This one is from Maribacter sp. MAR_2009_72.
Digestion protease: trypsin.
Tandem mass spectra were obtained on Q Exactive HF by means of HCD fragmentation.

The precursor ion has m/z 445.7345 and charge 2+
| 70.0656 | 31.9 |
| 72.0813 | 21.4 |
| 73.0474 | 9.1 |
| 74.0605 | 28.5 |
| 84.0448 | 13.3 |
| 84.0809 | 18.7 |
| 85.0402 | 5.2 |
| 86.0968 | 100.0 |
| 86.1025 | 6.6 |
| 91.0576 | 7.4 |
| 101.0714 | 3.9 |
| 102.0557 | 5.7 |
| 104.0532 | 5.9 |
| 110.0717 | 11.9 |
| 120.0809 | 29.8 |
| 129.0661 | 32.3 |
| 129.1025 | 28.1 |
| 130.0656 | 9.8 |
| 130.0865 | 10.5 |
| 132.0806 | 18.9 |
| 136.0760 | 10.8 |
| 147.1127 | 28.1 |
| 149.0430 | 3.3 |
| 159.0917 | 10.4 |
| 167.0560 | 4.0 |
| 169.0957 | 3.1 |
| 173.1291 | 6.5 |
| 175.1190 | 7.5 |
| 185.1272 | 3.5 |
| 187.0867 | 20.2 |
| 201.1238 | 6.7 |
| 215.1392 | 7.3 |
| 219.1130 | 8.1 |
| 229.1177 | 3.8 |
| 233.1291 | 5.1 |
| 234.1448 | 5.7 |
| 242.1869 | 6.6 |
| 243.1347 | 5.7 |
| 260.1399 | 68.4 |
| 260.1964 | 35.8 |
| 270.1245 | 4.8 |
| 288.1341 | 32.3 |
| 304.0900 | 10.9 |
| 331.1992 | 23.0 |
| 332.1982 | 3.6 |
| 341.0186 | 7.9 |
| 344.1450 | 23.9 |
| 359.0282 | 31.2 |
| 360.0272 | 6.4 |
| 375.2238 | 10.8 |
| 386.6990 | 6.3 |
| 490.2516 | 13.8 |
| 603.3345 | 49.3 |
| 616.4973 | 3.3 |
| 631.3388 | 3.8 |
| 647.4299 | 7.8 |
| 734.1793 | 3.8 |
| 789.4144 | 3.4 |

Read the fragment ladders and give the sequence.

The precursor m/z of 445.7345 at charge 2+ translates to a neutral mass of 889.454 Da.

y-ion ladder, read starting at the C-terminus, from H2O plus a proton (19.018):
y1 147.1127: +128.0949 = K
y2 260.1964: +113.0837 = L/I
y3 375.2238: +115.0274 = D
y4 490.2516: +115.0278 = D
y5 603.3345: +113.0829 = L/I
y6 789.4144: +186.0799 = W
End of the y ladder to MH+: 101.05 = T

The peptide comes out as TWLDDLK, calculated mass 889.455 Da. The steps do not tell L from I, so the letters chosen there are not shown by the ladders.

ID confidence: almost certain
Peak labels:
74.0605 a1+
84.0809 imm(K-NH3)
86.0968 imm(L/I)
129.1025 y1-H2O+
130.0865 y1-NH3+
147.1127 y1+
159.0917 imm(W)
201.1238 internal-LD-CO
229.1177 internal-LD
242.1869 y2-H2O+
260.1399 a2+
260.1964 y2+
270.1245 b2-H2O+
288.1341 b2+
344.1450 internal-LDD
375.2238 y3+
386.6990 y6-NH3++
490.2516 y4+
603.3345 y5+
789.4144 y6+